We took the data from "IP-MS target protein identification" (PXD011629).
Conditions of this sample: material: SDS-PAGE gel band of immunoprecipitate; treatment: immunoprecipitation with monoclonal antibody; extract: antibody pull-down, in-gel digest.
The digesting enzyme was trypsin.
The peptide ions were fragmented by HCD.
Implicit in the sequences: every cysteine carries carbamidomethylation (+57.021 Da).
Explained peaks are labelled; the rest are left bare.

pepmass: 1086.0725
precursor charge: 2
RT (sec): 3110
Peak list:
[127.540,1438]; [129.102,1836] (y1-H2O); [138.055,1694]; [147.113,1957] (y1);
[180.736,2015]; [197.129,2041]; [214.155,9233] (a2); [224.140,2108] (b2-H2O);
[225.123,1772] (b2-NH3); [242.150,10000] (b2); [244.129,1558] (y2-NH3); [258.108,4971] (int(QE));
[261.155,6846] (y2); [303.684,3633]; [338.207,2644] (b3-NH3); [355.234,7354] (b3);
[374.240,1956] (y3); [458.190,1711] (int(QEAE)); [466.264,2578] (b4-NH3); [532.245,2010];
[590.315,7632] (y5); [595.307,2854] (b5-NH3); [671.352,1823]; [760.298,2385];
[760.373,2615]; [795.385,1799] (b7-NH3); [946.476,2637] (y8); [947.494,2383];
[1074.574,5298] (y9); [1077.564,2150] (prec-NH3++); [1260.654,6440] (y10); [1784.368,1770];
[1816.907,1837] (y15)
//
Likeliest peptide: QLLQEAEVWKEQVSELNK [confident, 99%]
Mods: none; Precursor mass error: +1.6 ppm; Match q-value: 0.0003; Measured neutral mass: 2170.130 Da; Residues the ladder does not order: Q1-L2, Q4-V8, E11-V13, S14-E15